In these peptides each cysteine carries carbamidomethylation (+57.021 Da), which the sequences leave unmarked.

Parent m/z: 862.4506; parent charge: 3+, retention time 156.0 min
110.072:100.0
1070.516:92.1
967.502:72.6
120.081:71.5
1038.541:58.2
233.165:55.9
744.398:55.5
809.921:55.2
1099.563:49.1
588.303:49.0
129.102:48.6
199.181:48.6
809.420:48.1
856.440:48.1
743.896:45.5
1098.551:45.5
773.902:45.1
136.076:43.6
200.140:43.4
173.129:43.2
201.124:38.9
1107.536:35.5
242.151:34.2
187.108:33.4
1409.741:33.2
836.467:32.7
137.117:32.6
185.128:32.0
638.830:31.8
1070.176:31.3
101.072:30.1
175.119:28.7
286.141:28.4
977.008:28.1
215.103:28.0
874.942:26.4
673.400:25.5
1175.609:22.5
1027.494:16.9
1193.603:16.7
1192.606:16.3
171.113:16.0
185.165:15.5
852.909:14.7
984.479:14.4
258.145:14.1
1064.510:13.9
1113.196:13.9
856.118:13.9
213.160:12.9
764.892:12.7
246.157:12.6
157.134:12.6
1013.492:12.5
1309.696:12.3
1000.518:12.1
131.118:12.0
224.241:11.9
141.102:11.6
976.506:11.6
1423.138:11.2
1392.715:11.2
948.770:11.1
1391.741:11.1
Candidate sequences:
1) SLGLVDRNNEPLTHAMYNLASLR selected as M+1 (prob. 0.90)
Mods: none
Monoisotopic mass: 2583.3228 Da
Source protein: ATP-dependent RNA helicase DHX30 (DHX30, Q7L2E3)
Location: 314-336
Order taken from the database: S1-L2, L4-D6, R7-E10, P11-L12, L19-L22
Peak identities:
175.119	y1
673.400	y6
836.467	y7
967.502	y8
1038.541	y9
1175.609	y10
588.303	y10 2+
638.830	y11 2+
743.896	y13 2+
1000.518	y17 2+
1192.606	y21 2+
201.124	b2
258.145	b3
1098.551	b10
1409.741	b13
773.902	b14 2+
809.420	b15 2+
874.942	b16 2+
1013.492	b18 2+
1391.741	b13-H2O
1392.715	b13-NH3
764.892	b14-H2O 2+
173.129	a2
856.118	parent-H2O 3+
856.440	parent-NH3 3+
157.134	int LA-CO
171.113	int LG
185.128	int LA
185.165	int LV-CO
187.108	int VD-CO
213.160	int LV
215.103	int VD
110.072	imm(H)
136.076	imm(Y)
744.398	y13 2+ isotope
809.921	b15 2+ isotope
1099.563	b10 isotope

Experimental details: Sample source (organism): Homo sapiens. Sample details: material: cells; strain: 143B.TK- and its rho0 derivative (mixed); method: SILAC labelling, Q Exactive; silac mix: rho0 cells versus parental 143B.TK- cells. The proteins were cleaved with trypsin. Method used for fragmentation: HCD.